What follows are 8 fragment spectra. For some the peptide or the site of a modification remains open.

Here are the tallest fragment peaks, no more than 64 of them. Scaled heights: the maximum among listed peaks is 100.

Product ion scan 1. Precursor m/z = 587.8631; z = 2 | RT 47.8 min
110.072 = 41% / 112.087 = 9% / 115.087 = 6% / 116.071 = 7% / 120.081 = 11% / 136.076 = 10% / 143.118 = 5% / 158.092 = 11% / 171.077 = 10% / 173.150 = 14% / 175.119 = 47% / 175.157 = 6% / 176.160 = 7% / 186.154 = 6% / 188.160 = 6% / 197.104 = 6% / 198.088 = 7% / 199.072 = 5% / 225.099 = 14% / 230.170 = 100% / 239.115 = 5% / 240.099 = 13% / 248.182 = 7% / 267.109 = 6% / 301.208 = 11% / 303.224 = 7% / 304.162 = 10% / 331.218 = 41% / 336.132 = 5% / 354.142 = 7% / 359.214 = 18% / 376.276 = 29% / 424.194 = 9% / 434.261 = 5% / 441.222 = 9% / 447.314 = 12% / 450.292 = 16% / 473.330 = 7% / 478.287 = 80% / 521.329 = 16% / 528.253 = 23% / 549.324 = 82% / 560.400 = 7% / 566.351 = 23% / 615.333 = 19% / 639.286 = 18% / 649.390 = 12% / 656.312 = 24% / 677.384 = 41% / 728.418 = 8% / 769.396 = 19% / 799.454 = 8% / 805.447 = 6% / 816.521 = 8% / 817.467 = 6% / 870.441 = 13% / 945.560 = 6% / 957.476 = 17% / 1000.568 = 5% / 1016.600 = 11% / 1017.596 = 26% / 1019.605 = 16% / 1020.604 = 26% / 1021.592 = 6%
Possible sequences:
* (tmt)-EAGQLAK(tmt) | 50%
* (tmt)-ENAALAK(tmt) | 40%
Ions assigned (best match):
cleaved tag 230.170
a1 331.218
b1 359.214
y1 376.276
y2 447.314
y3 560.400
b4 615.333
b5 728.418
b6 799.454
y6 816.521

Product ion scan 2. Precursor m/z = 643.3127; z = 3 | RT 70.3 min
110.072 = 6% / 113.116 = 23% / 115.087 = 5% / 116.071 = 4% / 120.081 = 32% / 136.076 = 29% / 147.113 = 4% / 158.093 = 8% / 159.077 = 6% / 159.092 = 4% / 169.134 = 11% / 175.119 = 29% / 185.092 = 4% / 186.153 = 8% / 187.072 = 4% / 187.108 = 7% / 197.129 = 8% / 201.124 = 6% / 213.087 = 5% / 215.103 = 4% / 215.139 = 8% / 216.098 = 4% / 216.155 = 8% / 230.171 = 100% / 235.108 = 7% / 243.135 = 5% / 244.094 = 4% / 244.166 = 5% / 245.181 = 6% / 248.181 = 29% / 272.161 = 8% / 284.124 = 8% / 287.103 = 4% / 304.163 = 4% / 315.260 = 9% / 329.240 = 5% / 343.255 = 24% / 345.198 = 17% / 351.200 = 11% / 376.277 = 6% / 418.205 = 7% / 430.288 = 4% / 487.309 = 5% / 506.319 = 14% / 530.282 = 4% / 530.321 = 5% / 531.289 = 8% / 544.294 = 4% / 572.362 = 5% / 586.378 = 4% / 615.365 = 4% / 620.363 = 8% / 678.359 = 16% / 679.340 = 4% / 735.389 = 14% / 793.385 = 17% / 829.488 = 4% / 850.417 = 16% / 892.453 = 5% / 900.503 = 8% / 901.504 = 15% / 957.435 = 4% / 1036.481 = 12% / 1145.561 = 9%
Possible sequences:
* (tmt)-IYNDDADVDFINER | 99%
Backbone bonds with an ion: 12 of 13 | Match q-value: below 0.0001 | Protein: Pre-mRNA-splicing factor Syf2 (Syf2, Q9V5Q4)
Ions assigned:
imm. F 120.081
imm. Y 136.076
y1-NH3 158.093
y1 175.119
cleaved tag 230.171
y2 304.163
a1 315.260
b1 343.255
y3 418.205
b2 506.319
y4 531.289
b3 620.363
y5 678.359
b4 735.389
y6 793.385
b5 850.417
y7 892.453
b7 1036.481

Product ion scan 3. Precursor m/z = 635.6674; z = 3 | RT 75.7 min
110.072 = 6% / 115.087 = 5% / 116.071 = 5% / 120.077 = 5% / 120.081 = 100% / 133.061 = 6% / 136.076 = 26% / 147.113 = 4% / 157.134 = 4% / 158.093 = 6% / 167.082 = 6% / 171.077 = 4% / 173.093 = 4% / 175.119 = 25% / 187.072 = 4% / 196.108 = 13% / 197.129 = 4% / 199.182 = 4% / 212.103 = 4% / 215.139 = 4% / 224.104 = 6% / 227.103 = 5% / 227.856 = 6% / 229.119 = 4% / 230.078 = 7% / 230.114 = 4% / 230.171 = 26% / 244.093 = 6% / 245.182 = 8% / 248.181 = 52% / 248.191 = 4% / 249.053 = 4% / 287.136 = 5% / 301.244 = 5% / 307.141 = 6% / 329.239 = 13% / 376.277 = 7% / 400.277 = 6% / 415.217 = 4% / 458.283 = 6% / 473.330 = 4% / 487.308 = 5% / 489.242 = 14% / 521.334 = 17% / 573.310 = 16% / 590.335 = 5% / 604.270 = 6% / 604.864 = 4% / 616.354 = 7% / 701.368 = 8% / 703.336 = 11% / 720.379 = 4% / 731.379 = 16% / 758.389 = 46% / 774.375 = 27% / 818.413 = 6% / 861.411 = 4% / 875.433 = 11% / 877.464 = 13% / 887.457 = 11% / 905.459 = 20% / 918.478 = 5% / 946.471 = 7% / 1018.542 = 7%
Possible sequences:
* (tmt)-VEDQGFLIAVDNAER | 99%
Backbone bonds with an ion: 12 of 14 | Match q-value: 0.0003 | Protein: Origin recognition complex subunit 5 (Orc5, Q24169)
Ions assigned:
imm. F 120.081
y1-NH3 158.093
y1 175.119
int. DN 230.078
cleaved tag 230.171
int. DQ 244.093
y2-NH3 287.136
a1 301.244
b1 329.239
b2 458.283
y4 489.242
b3 573.310
y5 604.270
b4 701.368
y6 703.336
b5 758.389
y7 774.375
a6 877.464
y8 887.457
b6 905.459
b7 1018.542

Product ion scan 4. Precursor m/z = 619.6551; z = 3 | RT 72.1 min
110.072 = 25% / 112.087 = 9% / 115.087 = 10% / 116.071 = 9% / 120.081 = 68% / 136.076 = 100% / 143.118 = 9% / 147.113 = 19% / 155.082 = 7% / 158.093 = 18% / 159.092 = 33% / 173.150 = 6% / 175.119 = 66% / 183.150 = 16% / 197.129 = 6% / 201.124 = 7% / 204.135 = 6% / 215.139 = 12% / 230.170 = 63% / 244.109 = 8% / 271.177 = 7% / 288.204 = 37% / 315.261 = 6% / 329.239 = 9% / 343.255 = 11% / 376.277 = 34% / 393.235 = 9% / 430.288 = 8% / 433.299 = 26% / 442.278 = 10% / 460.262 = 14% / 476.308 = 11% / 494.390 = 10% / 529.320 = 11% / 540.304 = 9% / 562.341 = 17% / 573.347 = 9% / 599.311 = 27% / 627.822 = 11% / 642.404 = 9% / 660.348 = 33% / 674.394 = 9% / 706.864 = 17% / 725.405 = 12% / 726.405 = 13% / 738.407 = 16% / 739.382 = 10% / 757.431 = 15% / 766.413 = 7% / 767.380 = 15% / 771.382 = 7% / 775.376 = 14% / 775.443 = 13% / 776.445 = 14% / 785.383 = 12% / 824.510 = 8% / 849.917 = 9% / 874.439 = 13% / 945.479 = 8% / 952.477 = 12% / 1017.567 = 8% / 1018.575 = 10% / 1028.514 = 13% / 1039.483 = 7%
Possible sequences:
* (tmt)-YFSREGIDGWEIR | 99%
Backbone bonds with an ion: 8 of 12 | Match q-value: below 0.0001 | Protein: Cytochrome c oxidase subunit 5A, mitochondrial (COX5A, Q94514)
Ions assigned:
imm. R-NH3 112.087
imm. F 120.081
imm. Y 136.076
y1-NH3 158.093
imm. W 159.092
y1 175.119
cleaved tag 230.170
int. GW 244.109
y2-NH3 271.177
y2 288.204
b1 393.235
b2 540.304
b8^2+ 599.311
b9^2+ 627.822
y5 660.348
b4-NH3 766.413
y6 775.376
b11^2+ 785.383
y8 945.479
b6-NH3 952.477

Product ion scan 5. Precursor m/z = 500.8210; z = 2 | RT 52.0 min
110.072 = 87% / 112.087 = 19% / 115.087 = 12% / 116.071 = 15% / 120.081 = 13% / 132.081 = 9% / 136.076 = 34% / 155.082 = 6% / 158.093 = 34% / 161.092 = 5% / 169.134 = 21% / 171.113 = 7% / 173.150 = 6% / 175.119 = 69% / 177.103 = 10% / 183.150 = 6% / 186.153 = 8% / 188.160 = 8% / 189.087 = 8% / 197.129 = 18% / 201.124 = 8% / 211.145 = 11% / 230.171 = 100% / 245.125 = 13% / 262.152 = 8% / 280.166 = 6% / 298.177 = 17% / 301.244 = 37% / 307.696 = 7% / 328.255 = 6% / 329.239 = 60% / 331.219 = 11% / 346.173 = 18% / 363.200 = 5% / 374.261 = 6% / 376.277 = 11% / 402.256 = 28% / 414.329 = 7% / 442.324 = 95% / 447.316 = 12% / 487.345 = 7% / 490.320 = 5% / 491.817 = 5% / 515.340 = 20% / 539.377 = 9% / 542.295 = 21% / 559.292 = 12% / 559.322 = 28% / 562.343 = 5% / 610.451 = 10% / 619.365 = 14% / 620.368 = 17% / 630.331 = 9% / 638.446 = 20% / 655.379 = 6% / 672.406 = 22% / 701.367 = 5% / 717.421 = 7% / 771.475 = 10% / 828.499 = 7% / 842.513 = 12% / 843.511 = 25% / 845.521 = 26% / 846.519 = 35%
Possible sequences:
* (tmt)-VLPVTSR | 99%
Backbone bonds with an ion: 6 of 6 | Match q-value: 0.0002 | Protein: DNA-directed RNA polymerase II subunit RPB3 (Polr2C, O97183)
Ions assigned:
imm. R-NH3 112.087
y1-NH3 158.093
y1 175.119
cleaved tag 230.171
y2-NH3 245.125
y2 262.152
y5^2+ 280.166
int. PVT 298.177
a1 301.244
b1 329.239
y3-NH3 346.173
y3 363.200
a2 414.329
b2 442.324
precursor-H2O^2+ 491.817
b3 539.377
y5-NH3 542.295
y5 559.322
a4 610.451
b4 638.446
y6-NH3 655.379
y6 672.406

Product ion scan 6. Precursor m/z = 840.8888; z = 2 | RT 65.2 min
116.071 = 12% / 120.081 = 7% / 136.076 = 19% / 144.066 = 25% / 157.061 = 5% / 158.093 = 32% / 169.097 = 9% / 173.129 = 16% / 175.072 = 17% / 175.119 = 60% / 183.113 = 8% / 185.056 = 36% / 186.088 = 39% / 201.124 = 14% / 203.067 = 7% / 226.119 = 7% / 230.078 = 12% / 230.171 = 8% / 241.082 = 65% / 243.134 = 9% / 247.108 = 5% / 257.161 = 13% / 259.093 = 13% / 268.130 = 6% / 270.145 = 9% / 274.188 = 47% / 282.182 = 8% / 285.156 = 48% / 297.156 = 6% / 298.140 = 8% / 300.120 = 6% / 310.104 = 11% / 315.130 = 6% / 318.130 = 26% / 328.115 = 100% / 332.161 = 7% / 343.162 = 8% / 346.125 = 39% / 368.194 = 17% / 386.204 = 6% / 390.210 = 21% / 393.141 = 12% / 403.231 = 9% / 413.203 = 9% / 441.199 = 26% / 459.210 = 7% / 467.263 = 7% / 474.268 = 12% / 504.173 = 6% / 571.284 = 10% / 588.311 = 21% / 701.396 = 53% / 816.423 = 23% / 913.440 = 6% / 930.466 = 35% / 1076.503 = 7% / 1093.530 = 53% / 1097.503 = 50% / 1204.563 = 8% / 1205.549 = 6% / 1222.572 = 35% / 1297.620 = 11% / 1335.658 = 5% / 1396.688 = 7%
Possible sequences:
* (ac)-TDSLEYNDINAEVR | 99%
Backbone bonds with an ion: 13 of 13 | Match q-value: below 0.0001 | Protein: FACT complex subunit Ssrp1 (Ssrp, Q05344)
Ions assigned:
a1 116.071
imm. Y 136.076
b1 144.066
y1-NH3 158.093
int. SL-CO 173.129
int. DS-CO 175.072
y1 175.119
int. SL-H2O 183.113
int. DS-H2O 185.056
int. NA 186.088
int. SL 201.124
int. DS 203.067
int. ND 230.078
b2-H2O 241.082
int. LE 243.134
y2-NH3 257.161
b2 259.093
y2 274.188
int. NAE 315.130
a3 318.130
b3-H2O 328.115
int. NDI 343.162
b3 346.125
y3-NH3 386.204
int. YND 393.141
y3 403.231
b4-H2O 441.199
b4 459.210
y4 474.268
y5-NH3 571.284
y5 588.311
y6 701.396
y7 816.423
y8-NH3 913.440
y8 930.466
y9-NH3 1076.503
y9 1093.530
y10-H2O 1204.563
y10-NH3 1205.549
y10 1222.572
y11 1335.658

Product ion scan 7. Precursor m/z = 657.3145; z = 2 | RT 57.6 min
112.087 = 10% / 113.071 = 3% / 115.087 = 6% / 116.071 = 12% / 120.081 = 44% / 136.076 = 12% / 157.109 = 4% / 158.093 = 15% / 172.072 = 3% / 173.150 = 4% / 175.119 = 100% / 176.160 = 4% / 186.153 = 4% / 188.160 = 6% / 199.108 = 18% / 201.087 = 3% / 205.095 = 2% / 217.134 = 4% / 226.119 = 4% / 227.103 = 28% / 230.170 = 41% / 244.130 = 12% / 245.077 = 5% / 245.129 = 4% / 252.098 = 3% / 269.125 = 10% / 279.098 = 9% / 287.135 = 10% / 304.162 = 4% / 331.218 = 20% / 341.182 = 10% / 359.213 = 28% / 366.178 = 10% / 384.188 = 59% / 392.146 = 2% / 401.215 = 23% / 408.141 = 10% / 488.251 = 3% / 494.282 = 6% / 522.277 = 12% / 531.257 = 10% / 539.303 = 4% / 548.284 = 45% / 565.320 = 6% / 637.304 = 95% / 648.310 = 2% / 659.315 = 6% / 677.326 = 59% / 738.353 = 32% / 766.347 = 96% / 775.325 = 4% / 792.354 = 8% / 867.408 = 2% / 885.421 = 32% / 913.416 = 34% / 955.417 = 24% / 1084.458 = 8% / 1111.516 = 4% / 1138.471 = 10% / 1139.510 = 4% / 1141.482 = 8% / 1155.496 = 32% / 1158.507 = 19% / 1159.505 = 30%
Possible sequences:
* (tmt)-EYDEFPER | 99%
Backbone bonds with an ion: 7 of 7 | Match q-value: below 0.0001
Ions assigned:
imm. R-NH3 112.087
imm. F 120.081
imm. Y 136.076
y1-H2O 157.109
y1-NH3 158.093
y1 175.119
int. PE-CO 199.108
int. FP-CO 217.134
int. PE 227.103
cleaved tag 230.170
int. DE 245.077
int. FP 245.129
int. YD 279.098
y2-NH3 287.135
y2 304.162
a1 331.218
b1 359.213
y3-NH3 384.188
int. DEF 392.146
y3 401.215
int. YDE 408.141
a2 494.282
b2 522.277
y4-NH3 531.257
y4 548.284
b3 637.304
precursor-H2O^2+ 648.310
y5-H2O 659.315
y5 677.326
a4 738.353
b4 766.347
y6-NH3 775.325
y6 792.354
a5 885.421
b5 913.416
y7 955.417
a7 1111.516
b7 1139.510

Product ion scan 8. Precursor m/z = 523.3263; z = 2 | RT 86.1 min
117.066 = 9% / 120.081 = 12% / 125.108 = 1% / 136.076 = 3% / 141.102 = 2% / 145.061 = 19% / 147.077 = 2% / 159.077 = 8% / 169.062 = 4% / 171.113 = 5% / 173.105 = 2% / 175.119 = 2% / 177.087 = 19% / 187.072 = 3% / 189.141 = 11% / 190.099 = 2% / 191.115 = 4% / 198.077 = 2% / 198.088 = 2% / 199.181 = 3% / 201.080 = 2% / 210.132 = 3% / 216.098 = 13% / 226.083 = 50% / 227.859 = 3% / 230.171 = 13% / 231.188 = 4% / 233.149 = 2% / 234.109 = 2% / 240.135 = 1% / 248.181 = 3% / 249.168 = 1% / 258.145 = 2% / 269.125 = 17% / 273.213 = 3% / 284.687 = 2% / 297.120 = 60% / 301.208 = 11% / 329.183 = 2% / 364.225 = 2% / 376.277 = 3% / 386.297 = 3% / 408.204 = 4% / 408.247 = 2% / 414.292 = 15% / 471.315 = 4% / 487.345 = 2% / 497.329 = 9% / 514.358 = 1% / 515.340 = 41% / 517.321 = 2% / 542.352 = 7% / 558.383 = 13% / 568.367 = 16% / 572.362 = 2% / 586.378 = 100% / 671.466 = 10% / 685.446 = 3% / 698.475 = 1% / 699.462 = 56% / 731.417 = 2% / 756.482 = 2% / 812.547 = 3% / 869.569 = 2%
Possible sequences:
* (tmt)-ALTALLGSA | 99%
Backbone bonds with an ion: 7 of 8 | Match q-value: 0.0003
Ions assigned:
int. GS-CO 117.066
int. GS 145.061
y2-H2O 159.077
int. LG 171.113
y2 177.087
y3-H2O 216.098
cleaved tag 230.171
y3 234.109
int. LGS-H2O 240.135
int. LGS 258.145
a1 273.213
b1 301.208
y4-H2O 329.183
a2 386.297
b2 414.292
a3 487.345
b3-H2O 497.329
b3 515.340
a4 558.383
b4-H2O 568.367
b4 586.378
a5 671.466
b5 699.462
b6 812.547
b7 869.569

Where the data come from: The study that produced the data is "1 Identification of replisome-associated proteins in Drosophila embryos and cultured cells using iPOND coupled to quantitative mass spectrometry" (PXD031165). Sample species: Drosophila melanogaster. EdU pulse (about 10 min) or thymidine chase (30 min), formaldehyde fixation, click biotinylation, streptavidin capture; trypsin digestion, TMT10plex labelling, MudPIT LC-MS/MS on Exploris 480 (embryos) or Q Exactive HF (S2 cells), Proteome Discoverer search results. The sample: extract: iPOND streptavidin pull-down of EdU-labelled nascent chromatin; multiplexed conditions: EdU pulse and thymidine chase replicates. The peptides result from digestion with trypsin. The spectra were recorded with HCD fragmentation.